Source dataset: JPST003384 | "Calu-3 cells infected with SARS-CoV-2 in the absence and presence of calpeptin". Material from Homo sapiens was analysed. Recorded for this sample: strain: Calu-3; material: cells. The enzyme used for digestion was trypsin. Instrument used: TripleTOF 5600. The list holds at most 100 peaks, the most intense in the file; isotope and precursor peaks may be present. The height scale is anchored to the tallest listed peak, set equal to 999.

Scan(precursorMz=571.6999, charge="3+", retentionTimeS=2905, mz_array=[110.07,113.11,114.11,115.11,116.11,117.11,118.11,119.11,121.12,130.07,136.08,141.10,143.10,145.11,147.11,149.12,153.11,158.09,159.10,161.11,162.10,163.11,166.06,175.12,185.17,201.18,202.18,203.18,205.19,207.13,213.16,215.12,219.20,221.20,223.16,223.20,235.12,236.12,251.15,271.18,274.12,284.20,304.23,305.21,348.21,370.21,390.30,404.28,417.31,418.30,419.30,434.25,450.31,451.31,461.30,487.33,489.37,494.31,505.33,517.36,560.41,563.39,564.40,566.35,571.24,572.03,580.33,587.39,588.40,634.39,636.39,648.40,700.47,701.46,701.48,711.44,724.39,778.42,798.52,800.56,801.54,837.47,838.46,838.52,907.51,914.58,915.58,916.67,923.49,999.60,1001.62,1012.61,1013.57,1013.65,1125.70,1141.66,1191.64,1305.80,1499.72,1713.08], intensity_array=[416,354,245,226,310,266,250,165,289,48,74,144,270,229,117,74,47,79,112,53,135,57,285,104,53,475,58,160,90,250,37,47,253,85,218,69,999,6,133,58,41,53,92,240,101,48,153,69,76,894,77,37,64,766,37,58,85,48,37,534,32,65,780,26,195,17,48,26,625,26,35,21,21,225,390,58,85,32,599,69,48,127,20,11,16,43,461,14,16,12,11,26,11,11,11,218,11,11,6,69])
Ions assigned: Imm-H 110.07 | reporter 113.11 | reporter 114.11 | reporter 115.11 | reporter 116.11 | reporter 117.11 | reporter 118.11 | reporter 119.11 | reporter 121.12 | internal IV-CO 185.17 | internal PH-CO 207.13 | internal IV 213.16 | internal PH 235.12 | internal PH 13C 236.12 | internal HI 251.15 | tag ion 305.21 | a1 390.30 | b1 418.30 | b1 13C 419.30 | y1 451.31 | a2 489.37 | b2 517.36 | a3 560.41 | y2 564.40 | b8-H2O^2+ 566.35 | b3 588.40 | y9^2+ 648.40 | y3 701.46 | b4 701.48 | y4 798.52 | b5 800.56 | b6 915.58 | y6 1012.61 | y7 1125.70 | p 1713.08
Best hit: [iTRAQ8plex]-LVAIVDPHIK[iTRAQ8plex]
Estimated probability: 0.99
Modifications: an iTRAQ 8-plex tag on the N-terminus and an iTRAQ 8-plex tag on K10
Elemental formula: C66[13C]14H137N19[15N]2O19
Monoisotopic mass: 1712.0810 Da
Bond coverage: 9 of 9
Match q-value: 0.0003
From protein: Neutral alpha-glucosidase AB (GANAB, Q14697)
Location: 463-472
Taxon: Homo sapiens
Observed mass: 1712.078 Da